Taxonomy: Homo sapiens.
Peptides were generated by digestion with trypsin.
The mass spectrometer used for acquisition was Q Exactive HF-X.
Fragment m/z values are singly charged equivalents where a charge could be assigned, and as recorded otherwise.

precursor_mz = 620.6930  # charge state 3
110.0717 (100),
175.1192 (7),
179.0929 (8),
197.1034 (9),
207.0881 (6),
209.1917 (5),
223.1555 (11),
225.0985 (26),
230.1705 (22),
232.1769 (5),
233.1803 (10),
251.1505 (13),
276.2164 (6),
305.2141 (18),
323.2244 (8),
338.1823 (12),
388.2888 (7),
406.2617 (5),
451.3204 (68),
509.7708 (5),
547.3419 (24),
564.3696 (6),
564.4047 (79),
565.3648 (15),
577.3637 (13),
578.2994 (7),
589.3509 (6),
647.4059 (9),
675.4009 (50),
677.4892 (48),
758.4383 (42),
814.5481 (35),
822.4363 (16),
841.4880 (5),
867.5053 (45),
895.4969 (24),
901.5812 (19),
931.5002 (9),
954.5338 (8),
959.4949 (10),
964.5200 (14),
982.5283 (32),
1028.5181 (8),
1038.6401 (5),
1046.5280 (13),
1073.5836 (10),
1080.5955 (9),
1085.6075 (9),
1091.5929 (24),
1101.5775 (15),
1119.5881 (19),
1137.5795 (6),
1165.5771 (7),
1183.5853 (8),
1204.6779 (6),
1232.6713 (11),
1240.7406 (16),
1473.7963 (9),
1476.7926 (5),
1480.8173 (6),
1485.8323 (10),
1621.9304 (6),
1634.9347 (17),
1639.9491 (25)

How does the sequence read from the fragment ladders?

The precursor, m/z 620.6930 with charge state 3+, has neutral mass 1859.057 Da.

y series, read from the C-terminus, beginning at water plus a proton (19.018):
y1 451.3204: +432.3026 = K(+304.21)
y2 564.4047: +113.0843 = L/I
y3 677.4892: +113.0845 = L/I
y4 814.5481: +137.0589 = H
y5 901.5812: +87.0331 = S
y6 1038.6401: +137.0589 = H
From the final y ion to the whole peptide (MH+): 821.42 = residues not identified by this step

Start at 1.007 (a proton) and follow the b series from the N-terminus:
b2 547.3419: +546.3346 = a gap that could be E + L/I, after taking off the terminal +304.21
b3 675.4009: +128.0590 = Q
b4 822.4363: +147.0354 = M(+15.99)
b5 959.4949: +137.0586 = H
b6 1046.5280: +87.0331 = S
b7 1183.5853: +137.0573 = H
Beyond the last b ion, up to the whole peptide (MH+, less water): 658.47 = residues not identified by this step

These singly charged ions give only part of the sequence: [546.3346 Da]QM[+15.9949]HSHLLK[+304.2071]. Each L may be isoleucine.

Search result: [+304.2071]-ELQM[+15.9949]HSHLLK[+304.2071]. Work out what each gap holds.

The gap of 546.3346 is [+304.2071]-EL, calculated 546.334.
Total: 1859.058 Da calculated, 1859.057 Da from the precursor.

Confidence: very high
Fragment assignments:
mz,ion
451.32,y1 +K[+304.2071]
564.40,y2 +L
677.49,y3 +L
814.55,y4 +H
901.58,y5 +S
1038.64,y6 +H
547.34,b2 +[+304.2071]-EL
675.40,b3 +Q
822.44,b4 +M[+15.9949]
959.49,b5 +H
1046.53,b6 +S
1183.59,b7 +H
758.44,b4-CH4SO
895.50,b5-CH4SO
982.53,b6-CH4SO
1028.52,b6-H2O
1119.59,b7-CH4SO
1165.58,b7-H2O
1232.67,b8-CH4SO
406.26,a1
647.41,a3
931.50,a5
197.10,int. HS-CO
207.09,int. HS-H2O
223.16,int. HL-CO
225.10,int. HS
251.15,int. HL
338.18,int. SHL
110.07,immonium H
305.21,intact tag